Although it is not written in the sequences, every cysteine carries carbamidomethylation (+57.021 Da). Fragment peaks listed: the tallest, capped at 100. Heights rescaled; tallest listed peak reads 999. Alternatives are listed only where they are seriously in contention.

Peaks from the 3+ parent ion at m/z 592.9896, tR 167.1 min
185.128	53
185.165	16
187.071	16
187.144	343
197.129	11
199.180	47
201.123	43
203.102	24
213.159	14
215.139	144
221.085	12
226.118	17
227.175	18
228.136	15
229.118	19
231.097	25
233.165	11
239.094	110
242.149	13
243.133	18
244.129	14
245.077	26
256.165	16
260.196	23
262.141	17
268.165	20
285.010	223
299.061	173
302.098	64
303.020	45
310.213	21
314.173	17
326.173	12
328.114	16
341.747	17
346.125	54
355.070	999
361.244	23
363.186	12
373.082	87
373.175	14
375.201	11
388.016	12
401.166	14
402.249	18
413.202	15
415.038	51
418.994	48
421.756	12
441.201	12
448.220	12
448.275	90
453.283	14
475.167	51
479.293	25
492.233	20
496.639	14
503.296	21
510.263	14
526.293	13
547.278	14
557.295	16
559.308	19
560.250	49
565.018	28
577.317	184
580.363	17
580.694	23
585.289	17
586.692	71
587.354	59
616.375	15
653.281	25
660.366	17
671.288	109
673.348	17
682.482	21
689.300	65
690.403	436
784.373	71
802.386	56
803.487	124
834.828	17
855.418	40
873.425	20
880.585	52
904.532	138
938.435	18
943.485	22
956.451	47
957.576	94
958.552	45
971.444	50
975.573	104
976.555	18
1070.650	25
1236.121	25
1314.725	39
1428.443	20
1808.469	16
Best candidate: TLTEDEIATILQ[Deamidated]STLK (firm, 99%)
Mods: deamidation on Q12
Calculated mass: 1775.9404 Da
Mass error: +3.7 ppm
Protein match: Serine/threonine-protein kinase 4 (STK4, Q13043)
Organism: Homo sapiens
Residues whose order the peaks leave open: T1-L2, T3-D5, L15-K16
Annotation: 260.196 = y2 +LK | 361.244 = y3 +T | 448.275 = y4 +S | 577.317 = y5 +Q[Deamidated] | 690.403 = y6 +L | 803.487 = y7 +I | 402.249 = y7(2+) | 904.532 = y8 +T | 975.573 = y9 +A | 215.139 = b2 +TL | 560.250 = b5 +TED | 689.300 = b6 +E | 802.386 = b7 +I | 873.425 = b8 +A | 559.308 = y5-18 | 958.552 = y9-17 | 1070.650 = y10-18 | 1314.725 = y12-18 | 197.129 = b2-18 | 671.288 = b6-18 | 784.373 = b7-18 | 855.418 = b8-18 | 956.451 = b9-18 | 187.144 = a2 | 185.128 = IA internal | 199.180 = IL-28 internal | 203.102 = TE-28 internal | 227.175 = IL internal | 231.097 = TE internal | 243.133 = EI internal | 245.077 = ED internal | 314.173 = EIA internal | 328.114 = TED-18 internal | 346.125 = TED internal | 475.167 = TEDE internal

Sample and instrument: The sample was taken from Homo sapiens. Human cell lysate tryptic digest; online SCX (homemade column, salt steps 5–500 mM plus flow-through) to trap to 50 cm EASY-Spray C18 RP UHPLC, or 1D RP gradients 45–600 min; Q Exactive DDA. Sample conditions: run type: fraction series; material: cell lysate tryptic digest; method: 2D SCX-RP UHPLC-MS/MS, long gradients; fraction: SCX 10 mM salt step. enzyme=trypsin. Tandem mass spectra were obtained by HCD.